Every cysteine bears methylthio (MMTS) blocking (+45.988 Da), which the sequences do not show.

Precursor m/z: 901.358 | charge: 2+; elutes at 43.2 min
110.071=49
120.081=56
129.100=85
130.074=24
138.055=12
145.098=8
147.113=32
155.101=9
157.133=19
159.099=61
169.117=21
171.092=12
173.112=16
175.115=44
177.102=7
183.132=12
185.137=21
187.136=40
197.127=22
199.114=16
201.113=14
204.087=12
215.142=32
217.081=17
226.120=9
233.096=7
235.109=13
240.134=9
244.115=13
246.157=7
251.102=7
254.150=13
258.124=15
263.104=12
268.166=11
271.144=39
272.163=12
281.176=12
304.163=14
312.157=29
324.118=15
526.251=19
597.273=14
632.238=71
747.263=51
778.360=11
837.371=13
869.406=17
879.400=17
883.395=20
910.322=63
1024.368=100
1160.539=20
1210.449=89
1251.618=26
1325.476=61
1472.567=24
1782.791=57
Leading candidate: LTDFDWNYDGNHCR, probability 99%
Modifications: only the fixed ones
Molecular formula: C77H104N22O25S2
Share of listed intensity explained: 44%
Backbone bonds with an ion: 8 of 13
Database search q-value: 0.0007
Observed mass: 1800.701 Da
Residues the ladder does not order: L1-T2, D3-F4, G10-H12, C13-R14
Peak identities: {"110.071": "imm. H", "120.081": "imm. F", "197.127": "b2-H2O", "215.142": "b2", "217.081": "internal-TD", "235.109": "internal-DF-CO", "263.104": "internal-DF", "312.157": "b3-H2O", "324.118": "y2", "632.238": "y5", "747.263": "y6", "910.322": "y7", "1024.368": "y8", "1210.449": "y9", "1325.476": "y10"}

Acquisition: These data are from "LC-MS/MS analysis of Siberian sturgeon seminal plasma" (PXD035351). Sample from Acipenser baerii. Proteomic characterisation of seminal plasma from mature male Siberian sturgeon after hormone-induced spermiation, combining gel-free LC-MS/MS with 2DE and blue native/SDS-PAGE. There are no experimental groups; six males were sampled and each sample was acquired over several MS1 scan ranges. Peptides were produced with trypsin as the protease. Instrument | Orbitrap Exploris 480.